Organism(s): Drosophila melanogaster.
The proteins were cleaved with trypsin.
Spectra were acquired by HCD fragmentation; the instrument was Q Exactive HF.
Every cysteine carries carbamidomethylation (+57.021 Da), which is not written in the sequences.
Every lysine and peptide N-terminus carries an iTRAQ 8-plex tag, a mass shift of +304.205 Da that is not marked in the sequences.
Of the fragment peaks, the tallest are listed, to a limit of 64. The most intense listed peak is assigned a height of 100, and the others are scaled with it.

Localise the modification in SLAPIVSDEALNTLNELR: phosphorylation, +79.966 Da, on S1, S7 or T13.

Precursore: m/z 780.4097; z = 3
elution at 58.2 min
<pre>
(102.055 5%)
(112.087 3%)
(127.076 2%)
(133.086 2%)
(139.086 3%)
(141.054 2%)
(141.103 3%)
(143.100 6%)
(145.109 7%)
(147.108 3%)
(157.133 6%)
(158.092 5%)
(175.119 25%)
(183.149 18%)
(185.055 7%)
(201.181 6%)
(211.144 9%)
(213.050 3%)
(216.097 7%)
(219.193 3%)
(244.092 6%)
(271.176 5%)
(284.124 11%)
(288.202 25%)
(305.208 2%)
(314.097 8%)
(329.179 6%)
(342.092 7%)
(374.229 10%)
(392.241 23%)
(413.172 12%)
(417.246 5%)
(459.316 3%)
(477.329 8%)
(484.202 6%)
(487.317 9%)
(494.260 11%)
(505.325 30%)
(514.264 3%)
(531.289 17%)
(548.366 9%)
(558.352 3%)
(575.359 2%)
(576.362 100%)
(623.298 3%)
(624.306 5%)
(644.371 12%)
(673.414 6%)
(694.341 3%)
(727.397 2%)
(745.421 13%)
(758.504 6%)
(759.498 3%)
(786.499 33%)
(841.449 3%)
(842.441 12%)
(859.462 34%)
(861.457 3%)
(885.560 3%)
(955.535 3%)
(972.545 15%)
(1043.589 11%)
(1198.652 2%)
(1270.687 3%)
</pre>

It is on S7, making the peptide SLAPIVS[Phospho]DEALNTLNELR. The fragment evidence, b2 at 505.325, b3 at 576.362 and b5 at 786.499, agrees with S7 but not with S1. Placement on S7 fits y6 at 745.421, y7 at 859.462 and y8 at 972.545; placement on T13 does not.

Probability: 99%
Labelled peaks: y1 = 175.119, y2 = 288.202, y3 = 417.246, y4 = 531.289, y5 = 644.371, y6 = 745.421, y7 = 859.462, y8 = 972.545, y9 = 1043.589, b1 = 392.241, b2 = 505.325, b3 = 576.362, b4 = 673.414, b5 = 786.499, b6 = 885.560, y1-17 = 158.092, y2-17 = 271.176, y4-17 = 514.264, y6-18 = 727.397, y7-18 = 841.449, y7-17 = 842.441, y8-17 = 955.535, b2-18 = 487.317, b3-18 = 558.352, b9-98 = 1198.652, a2 = 477.329, a3 = 548.366, a5 = 758.504, int(PI-28) = 183.149, int(PI) = 211.144, int(NT) = 216.097, int(NE) = 244.092, int(LNT) = 329.179, imm. E = 102.055, imm. R-17 = 112.087